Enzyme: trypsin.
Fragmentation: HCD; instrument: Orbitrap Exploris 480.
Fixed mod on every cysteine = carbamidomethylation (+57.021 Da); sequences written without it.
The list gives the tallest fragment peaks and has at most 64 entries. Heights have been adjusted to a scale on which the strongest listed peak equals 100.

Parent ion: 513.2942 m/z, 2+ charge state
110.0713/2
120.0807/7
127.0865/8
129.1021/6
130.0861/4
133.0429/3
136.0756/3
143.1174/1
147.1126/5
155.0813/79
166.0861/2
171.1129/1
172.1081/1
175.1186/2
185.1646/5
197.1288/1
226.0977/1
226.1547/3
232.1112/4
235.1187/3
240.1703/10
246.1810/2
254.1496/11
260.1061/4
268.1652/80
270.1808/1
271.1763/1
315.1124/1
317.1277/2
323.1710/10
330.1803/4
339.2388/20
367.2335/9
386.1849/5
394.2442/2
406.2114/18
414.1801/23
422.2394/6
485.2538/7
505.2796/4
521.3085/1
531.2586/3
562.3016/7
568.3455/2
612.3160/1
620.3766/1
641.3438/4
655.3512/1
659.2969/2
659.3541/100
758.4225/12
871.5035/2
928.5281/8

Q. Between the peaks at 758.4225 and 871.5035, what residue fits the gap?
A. The observed gap, 113.0810, agrees with the residue mass of leucine or isoleucine (L/I), 113.0841.

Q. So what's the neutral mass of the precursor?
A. 1024.574 Da, calculated as (m/z − 1.00728) × 2.

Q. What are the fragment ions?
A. 659.35 y(6); 268.17 b(3); 155.08 b(2); 414.18 internal-PGVC; 339.24 a(4); 406.21 y(3); 758.42 y(7); 254.15 internal-VPG; 240.17 a(3); 367.23 b(4); 928.53 y(9); 127.09 a(2); 562.30 y(5); 129.10 y(1)-H2O; 147.11 y(1); 330.18 y(6)++; 232.11 internal-VC-CO; 260.11 internal-VC; 505.28 y(4); 130.09 y(1)-NH3; 133.04 imm C(cam); 246.18 y(2); 871.50 y(8); 317.13 internal-GVC; 143.12 internal-GL-CO; 521.31 b(6); 171.11 internal-GL; 197.13 internal-VP; 270.18 internal-GLV; 620.38 b(7)

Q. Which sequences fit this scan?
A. PGLVPGVCVK
Match probability: 99%